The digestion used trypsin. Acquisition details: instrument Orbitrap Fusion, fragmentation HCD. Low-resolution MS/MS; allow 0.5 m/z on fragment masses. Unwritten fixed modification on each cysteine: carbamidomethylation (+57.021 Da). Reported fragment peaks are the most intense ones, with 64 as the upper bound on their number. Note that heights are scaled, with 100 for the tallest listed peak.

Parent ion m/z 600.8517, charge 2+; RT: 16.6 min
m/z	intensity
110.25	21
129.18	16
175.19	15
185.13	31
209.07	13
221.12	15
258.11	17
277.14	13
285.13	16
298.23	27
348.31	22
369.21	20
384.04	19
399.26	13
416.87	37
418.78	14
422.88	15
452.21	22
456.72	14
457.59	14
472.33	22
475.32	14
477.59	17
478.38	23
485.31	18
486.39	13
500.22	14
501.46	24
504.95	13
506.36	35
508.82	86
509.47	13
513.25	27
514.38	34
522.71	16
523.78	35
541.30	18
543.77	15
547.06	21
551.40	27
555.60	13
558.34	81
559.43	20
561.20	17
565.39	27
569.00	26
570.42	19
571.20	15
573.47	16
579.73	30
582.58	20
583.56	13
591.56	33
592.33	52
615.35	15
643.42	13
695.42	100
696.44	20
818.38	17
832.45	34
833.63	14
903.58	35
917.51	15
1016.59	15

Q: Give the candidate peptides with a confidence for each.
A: ALLAHHGAALAR (almost certain, 99%)

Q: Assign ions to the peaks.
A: 695.42: y7, 508.82: y10^2, 558.34: y6, 592.33: parent-18^2, 416.87: y8^2, 506.36: b5, 903.58: y9, 832.45: y8, 185.13: b2, 565.39: y11^2, 298.23: b3, 501.46: y5, 478.38: a5, 348.31: y7^2, 696.44: y7+i, 559.43: y6+i, 369.21: b4, 541.30: y6-17, 615.35: a6, 1016.59: y10, 175.19: y1, 833.63: y8+i, 643.42: b6

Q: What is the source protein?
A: Homoserine dehydrogenase (KEC54_11305, A0AAX3WKY6), residues 108 to 119 (other genes whose proteins hold it: 1).

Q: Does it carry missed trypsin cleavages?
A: No missed sites.